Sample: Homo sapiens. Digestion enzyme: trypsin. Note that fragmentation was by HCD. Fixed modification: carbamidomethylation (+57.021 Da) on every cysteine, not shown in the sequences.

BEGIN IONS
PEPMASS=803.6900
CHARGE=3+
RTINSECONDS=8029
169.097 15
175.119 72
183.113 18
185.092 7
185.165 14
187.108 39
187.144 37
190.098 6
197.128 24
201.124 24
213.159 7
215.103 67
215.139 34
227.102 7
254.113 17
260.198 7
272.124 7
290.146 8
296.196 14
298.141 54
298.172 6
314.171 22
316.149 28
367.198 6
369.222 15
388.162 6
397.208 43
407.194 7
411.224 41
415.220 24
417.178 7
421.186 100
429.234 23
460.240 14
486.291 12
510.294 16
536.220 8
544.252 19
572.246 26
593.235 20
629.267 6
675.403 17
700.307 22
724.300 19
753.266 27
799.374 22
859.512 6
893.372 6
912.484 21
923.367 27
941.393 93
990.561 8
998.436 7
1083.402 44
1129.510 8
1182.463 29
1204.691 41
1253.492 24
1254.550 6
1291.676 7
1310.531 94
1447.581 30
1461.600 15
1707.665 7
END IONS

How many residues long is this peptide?
The peptide has 22 residues.

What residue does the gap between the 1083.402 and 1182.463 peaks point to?
The distance between the peaks is 99.061, which fits the residue mass of valine (V), 99.068.

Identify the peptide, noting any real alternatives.
VDVTLPSSYHGAVCGLCGN[+0.9840]MDR
Confidence: high

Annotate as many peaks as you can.
y1 175.119 | internal VT-H2O 183.113 | internal PS 185.092 | a2 187.108 | internal TL-CO 187.144 | internal TL-H2O 197.128 | internal VT 201.124 | b2 215.103 | internal TL 215.139 | internal PSS-H2O 254.113 | internal PSS 272.124 | y2 290.146 | internal DVT-H2O 298.141 | b3 314.171 | internal DVT 316.149 | internal SYH 388.162 | b4-H2O 397.208 | b4 415.220 | y3 421.186 | internal DVTL 429.234 | b5-H2O 510.294 | y4 536.220 | internal PSSYH 572.246 | y5 593.235 | internal PSSYHG 629.267 | y13^2 724.300 | y6 753.266 | y8 923.367 | y17^2 941.393 | y9 1083.402 | y10 1182.463 | y11 1253.492 | y12 1310.531 | y13 1447.581